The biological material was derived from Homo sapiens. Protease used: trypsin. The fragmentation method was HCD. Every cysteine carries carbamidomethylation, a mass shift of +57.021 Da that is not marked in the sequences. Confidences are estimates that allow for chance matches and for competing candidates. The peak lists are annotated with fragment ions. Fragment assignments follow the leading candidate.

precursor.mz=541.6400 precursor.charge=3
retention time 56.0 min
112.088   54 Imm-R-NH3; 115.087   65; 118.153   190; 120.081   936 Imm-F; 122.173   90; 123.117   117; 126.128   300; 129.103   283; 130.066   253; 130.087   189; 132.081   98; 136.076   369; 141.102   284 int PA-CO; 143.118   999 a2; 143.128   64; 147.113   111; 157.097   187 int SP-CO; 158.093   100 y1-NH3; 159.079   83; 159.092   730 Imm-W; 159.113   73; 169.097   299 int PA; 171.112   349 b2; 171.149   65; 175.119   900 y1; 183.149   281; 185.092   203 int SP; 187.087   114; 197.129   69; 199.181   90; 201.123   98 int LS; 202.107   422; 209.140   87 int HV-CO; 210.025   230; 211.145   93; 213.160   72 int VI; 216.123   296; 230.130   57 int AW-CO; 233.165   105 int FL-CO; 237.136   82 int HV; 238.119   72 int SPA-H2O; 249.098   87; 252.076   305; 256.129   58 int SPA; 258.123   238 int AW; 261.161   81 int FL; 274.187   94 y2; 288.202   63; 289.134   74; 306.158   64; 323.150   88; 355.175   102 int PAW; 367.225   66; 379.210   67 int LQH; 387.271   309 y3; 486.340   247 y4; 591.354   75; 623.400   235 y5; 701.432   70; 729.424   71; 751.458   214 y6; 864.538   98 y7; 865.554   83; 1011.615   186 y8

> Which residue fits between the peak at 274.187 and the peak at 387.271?
Observed 113.084, residue mass 113.084, matched to leucine or isoleucine (L/I).

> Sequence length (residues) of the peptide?
The peptide has 14 residues.

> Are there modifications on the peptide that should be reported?
No modifications to list.

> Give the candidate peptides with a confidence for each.
GLSPAWFLQHVIVR
Estimated probability: 0.90
Alternative assignments: n/a

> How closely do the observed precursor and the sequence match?
The computed m/z is 541.6437; the error is therefore -6.8 ppm.

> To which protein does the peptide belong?
Polycystin-1 (PKD1, P98161), residues 3190 to 3203.